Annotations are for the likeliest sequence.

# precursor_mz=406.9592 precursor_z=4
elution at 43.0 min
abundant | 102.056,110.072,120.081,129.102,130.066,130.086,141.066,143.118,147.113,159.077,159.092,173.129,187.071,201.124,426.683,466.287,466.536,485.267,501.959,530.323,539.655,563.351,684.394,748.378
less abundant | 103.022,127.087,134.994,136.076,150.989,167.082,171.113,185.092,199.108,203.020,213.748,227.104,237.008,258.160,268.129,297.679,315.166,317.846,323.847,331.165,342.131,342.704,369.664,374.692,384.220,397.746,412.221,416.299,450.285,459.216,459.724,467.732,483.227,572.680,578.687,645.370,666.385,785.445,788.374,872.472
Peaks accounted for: 147.113: y1 | 684.394: y5 | 342.704: y5^2 | 785.445: y6 | 872.472: y7 | 485.267: y8^2 | 323.847: y8^3 | 201.124: b2 | 315.166: b3 | 412.221: b4 | 129.102: y1-H2O | 130.086: y1-NH3 | 384.220: y6-H2O^2 | 173.129: a2 | 342.131: internal PED | 102.056: immonium E | 110.072: immonium H | 120.081: immonium F
Rank 1: SLNPEDPSTPFRHK
Conf.: very strong, 99%
Molecular formula: C71H109N21O23
Bonds covered: 8 of 13
Protein: Plexin-B1 (Plxnb1, Q8CJH3)
Position in protein: 1366-1379
Protein's organism: Mus musculus
Precursor neutral mass: 1623.808 Da
Stretches of unproven order: S1-L2, E5-D6, P10-H13

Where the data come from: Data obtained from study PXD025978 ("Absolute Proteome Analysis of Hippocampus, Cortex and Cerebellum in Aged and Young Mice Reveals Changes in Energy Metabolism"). Sample organism: Mus musculus. Sample details: strain: C57BL/10J; extract: SDS lysate, MED FASP LysC and trypsin digest. The digestion used trypsin. For these measurements the instrument was Q Exactive HF and fragmentation was done by HCD.